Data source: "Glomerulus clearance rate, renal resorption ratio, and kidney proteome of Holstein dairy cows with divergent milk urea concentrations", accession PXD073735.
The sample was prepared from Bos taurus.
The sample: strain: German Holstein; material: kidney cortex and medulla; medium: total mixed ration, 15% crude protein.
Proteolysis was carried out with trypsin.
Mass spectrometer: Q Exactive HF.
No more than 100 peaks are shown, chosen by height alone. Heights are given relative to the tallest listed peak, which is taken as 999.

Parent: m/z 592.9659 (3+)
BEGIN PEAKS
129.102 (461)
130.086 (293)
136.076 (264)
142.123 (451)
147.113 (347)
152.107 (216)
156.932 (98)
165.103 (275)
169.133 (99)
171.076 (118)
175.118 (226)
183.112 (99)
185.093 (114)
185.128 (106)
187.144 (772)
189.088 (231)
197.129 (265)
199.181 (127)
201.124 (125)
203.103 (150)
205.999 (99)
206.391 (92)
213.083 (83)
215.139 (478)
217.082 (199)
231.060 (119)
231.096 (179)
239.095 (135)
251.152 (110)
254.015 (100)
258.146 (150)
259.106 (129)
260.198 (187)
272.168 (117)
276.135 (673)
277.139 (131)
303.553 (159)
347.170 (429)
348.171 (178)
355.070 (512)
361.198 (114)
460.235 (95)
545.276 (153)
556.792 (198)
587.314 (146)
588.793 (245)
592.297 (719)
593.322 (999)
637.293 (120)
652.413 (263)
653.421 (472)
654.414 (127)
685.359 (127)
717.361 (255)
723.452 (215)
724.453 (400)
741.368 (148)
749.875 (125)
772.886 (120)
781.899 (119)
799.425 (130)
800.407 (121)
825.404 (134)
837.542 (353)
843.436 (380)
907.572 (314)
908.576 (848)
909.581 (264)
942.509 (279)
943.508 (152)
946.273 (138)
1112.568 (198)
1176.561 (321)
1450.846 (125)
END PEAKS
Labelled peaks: 147.11 (y1), 260.20 (y2), 187.14 (y3++), 843.44 (y6), 942.51 (y7), 545.28 (y8++), 1176.56 (y9), 588.79 (y9++), 717.36 (y12++), 215.14 (b2), 129.10 (y1-H2O), 130.09 (y1-NH3), 1112.57 (y9-CH4SO), 556.79 (y9-CH4SO++), 685.36 (y12-CH4SO++), 772.89 (y13-H2O++), 197.13 (b2-H2O), 258.15 (int SGL), 943.51 (y7 isotope)
Candidate peptides:
- LTESGLSM[+15.9949]VDW[+31.9898]HLIK (prob. 85%)
- something unlisted (prob. 15%)
Modified residues: oxidation on M8 and dioxidation on W11
Elemental formula: C78H125N19O26S
Calculated mass: 1775.8764 Da
Mass error: -0.3 ppm
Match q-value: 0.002
Stretches of unproven order: L1-T2, S4-L6, D10-H12